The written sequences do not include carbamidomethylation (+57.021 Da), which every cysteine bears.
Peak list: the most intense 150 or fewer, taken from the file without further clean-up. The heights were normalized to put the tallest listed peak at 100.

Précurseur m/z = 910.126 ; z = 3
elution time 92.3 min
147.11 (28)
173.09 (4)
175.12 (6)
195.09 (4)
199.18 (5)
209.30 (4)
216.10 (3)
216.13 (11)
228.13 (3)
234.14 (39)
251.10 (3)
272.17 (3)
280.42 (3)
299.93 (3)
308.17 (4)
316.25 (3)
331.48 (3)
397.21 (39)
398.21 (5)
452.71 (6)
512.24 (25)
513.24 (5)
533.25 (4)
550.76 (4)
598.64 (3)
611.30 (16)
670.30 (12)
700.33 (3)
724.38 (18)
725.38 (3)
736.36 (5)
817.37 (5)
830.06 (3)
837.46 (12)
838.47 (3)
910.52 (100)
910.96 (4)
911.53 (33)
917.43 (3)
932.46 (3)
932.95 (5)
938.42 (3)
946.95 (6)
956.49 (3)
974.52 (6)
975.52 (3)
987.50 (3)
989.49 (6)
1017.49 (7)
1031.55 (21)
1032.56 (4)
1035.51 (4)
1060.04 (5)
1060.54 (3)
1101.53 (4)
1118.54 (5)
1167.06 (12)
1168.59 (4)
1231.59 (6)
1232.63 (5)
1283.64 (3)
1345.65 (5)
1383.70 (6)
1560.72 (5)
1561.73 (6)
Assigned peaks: 147.11 (y1+); 234.14 (y2+); 397.21 (y3+); 512.24 (y4+); 611.30 (y5+); 724.38 (y6+); 837.46 (y7+); 974.52 (y8+); 1031.55 (y9+); 1168.59 (y10+); 1383.70 (y12+); 956.49 (y17++); 533.25 (b4+); 670.30 (b5+); 817.37 (b6+); 452.71 (b7++); 1017.49 (b8+); 1118.54 (b9+); 1345.65 (b11+); 1560.72 (b13+); 216.13 (y2-H2O+); 1101.53 (b9-NH3+); 550.76 (b9-H2O++); 989.49 (a8+); 195.09 (int HG); 216.10 (int NT); 228.13 (int LN); 251.10 (int YS); 308.17 (int GHI); 398.21 (y3+ iso1); 513.24 (y4+ iso1); 838.47 (y7+ iso1); 1032.56 (y9+ iso1); 1561.73 (b13+ iso1)
Match: DRFNHFSLTLNTNHGHILVDYSK (99%)
Modified residues: none
Molecular formula: C122H182N36O36
Cleavages seen: 17 of 22
Organism: Homo sapiens
Precursor neutral mass: 2727.356 Da
Order taken from the database: D1-N4, L10-N11, T12-N13

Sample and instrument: The biological material was derived from Homo sapiens. Experimental condition: material: primary meningeal cells; extract: tryptic digest, total proteome. enzyme=trypsin. The spectra were recorded on Q Exactive HF.